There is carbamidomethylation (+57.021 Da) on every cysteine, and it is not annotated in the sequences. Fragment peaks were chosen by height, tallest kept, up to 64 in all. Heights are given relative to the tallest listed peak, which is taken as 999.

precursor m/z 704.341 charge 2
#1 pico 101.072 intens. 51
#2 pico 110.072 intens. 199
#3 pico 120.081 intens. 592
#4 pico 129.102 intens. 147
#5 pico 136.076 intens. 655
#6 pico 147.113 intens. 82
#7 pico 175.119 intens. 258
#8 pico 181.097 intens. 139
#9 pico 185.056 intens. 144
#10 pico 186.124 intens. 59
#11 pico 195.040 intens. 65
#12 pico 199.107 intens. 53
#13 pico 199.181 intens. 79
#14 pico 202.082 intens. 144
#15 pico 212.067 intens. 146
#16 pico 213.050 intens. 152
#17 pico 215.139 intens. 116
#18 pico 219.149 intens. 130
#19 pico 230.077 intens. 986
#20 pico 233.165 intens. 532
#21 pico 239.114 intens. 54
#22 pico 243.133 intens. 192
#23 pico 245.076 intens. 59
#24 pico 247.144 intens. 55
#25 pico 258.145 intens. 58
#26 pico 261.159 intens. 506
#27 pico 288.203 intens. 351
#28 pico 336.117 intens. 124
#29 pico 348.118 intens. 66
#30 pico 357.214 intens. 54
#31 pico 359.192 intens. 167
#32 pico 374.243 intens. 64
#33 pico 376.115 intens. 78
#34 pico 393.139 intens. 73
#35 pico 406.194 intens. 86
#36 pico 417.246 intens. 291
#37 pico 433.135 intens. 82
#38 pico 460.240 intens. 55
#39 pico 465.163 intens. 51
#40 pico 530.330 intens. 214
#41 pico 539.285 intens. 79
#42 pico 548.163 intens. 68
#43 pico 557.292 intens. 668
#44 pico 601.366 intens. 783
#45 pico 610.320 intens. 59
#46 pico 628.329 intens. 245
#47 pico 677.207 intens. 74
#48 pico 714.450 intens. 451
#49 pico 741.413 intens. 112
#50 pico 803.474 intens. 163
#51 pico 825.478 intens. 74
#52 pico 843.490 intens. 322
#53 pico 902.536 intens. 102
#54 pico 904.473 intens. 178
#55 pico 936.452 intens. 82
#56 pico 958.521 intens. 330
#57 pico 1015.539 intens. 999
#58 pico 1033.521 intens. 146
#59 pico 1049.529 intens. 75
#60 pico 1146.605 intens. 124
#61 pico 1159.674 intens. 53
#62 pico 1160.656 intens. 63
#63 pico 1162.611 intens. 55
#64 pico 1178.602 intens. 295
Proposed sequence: DNYGDEIAIELR
Probability: 99%
Alternative assignments: n/a
PTMs: none
Elemental formula: C60H94N16O23
Protein: Regulator of nonsense transcripts 1 (UPF1, Q92900)
Residues: 396-407
Stretches of unproven order: D1-N2
Matched peaks: 175.12 (y1), 288.20 (y2), 417.25 (y3), 530.33 (y4), 601.37 (y5), 714.45 (y6), 843.49 (y7), 958.52 (y8), 1015.54 (y9), 1178.60 (y10), 230.08 (b2), 393.14 (b3), 825.48 (y7-H2O), 212.07 (b2-H2O), 213.05 (b2-NH3), 376.12 (b3-NH3), 433.14 (b4-NH3), 548.16 (b5-NH3), 677.21 (b6-NH3), 202.08 (a2), 215.14 (int(EI-CO)), 243.13 (int(EI)), 245.08 (int(DE)), 336.12 (int(YGD)), 465.16 (int(YGDE)), 136.08 (immonium Y)

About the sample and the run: Origin (species): Homo sapiens. Sample conditions: run type: fraction series; strain: MHCC97H; material: cells; health: hepatocellular carcinoma; method: Q Exactive, data-dependent LC-MS/MS; fraction: fraction 19. Fragmentation was carried out by HCD.